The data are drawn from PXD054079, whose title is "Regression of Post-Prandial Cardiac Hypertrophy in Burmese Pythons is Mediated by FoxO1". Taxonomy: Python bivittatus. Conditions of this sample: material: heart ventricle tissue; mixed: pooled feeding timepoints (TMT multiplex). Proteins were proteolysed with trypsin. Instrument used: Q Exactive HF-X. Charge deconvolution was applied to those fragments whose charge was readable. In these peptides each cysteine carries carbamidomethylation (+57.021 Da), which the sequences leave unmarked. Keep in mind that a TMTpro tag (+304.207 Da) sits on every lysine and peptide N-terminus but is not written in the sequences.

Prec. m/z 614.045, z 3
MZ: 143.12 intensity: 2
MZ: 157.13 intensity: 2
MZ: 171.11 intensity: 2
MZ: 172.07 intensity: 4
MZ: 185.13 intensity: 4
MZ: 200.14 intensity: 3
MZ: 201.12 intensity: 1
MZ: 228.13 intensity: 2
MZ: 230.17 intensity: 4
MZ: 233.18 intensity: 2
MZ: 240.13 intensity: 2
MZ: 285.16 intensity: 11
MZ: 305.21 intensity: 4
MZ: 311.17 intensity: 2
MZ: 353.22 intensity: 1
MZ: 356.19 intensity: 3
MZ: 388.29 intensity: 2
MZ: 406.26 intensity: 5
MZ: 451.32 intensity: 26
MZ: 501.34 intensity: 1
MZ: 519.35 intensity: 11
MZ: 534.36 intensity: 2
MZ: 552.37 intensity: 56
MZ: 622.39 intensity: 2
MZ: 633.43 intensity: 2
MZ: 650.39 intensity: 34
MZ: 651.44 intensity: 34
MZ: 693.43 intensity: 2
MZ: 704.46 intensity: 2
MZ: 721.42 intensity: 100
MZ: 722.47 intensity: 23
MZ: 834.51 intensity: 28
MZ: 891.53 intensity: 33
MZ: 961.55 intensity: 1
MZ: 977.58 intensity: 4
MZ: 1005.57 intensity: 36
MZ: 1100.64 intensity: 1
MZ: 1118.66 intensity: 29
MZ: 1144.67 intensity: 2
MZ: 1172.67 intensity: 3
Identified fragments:
451.32,y1 +K
552.37,y2 +T
651.44,y3 +V
722.47,y4 +A
406.26,b1 +T
519.35,b2 +L
650.39,b3 +M
721.42,b4 +A
834.51,b5 +L
891.53,b6 +G
1005.57,b7 +N
1118.66,b8 +L
534.36,y2-H2O
633.43,y3-H2O
704.46,y4-H2O
501.34,b2-H2O
1100.64,b8-H2O
1172.67,b9-NH3
622.39,a3
693.43,a4
977.58,a7
143.12,int. LG-CO
157.13,int. AL-CO
171.11,int. LG
172.07,int. GN
185.13,int. AL
200.14,int. NL-CO
201.12,int. VT
228.13,int. NL
285.16,int. LGN
356.19,int. ALGN
305.21,whole tag
Proposed sequence: TLMALGNLAVTK (prob. 99%)
Modified residues: only the fixed ones
Molecular formula: C70[13C]14H148N16[15N]4O22S
Intensity explained: 97%
Bonds covered: 11 of 11
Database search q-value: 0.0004
Source protein: Transgelin (TAGLN, A0A9F2KU61)
Species: Python bivittatus
Stretches of unproven order: none